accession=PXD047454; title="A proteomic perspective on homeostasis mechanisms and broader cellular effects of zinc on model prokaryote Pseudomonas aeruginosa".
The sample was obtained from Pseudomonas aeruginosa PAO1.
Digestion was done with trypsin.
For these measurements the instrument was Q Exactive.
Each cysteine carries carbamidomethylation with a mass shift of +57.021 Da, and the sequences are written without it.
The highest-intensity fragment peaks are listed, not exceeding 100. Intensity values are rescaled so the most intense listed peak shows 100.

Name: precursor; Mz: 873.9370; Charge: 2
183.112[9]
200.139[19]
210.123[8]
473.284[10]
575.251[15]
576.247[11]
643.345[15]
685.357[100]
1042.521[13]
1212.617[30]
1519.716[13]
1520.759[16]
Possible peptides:
1. QVSGYGLEIDPDNIAR: strong, 90%
Theoretical neutral mass: 1745.8584 Da
Explained intensity: 81%
Bond coverage: 5 of 15
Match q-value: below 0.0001
Source protein: Methionine biosynthesis protein MetW (PA0389, Q9I6A6)
Location: 37-52
Annotation: a2 (200.139); b2-18 (210.123); y4 (473.284); b6-17 (575.251); y6 (685.357); y9 (1042.521); y11 (1212.617); y14 (1519.716)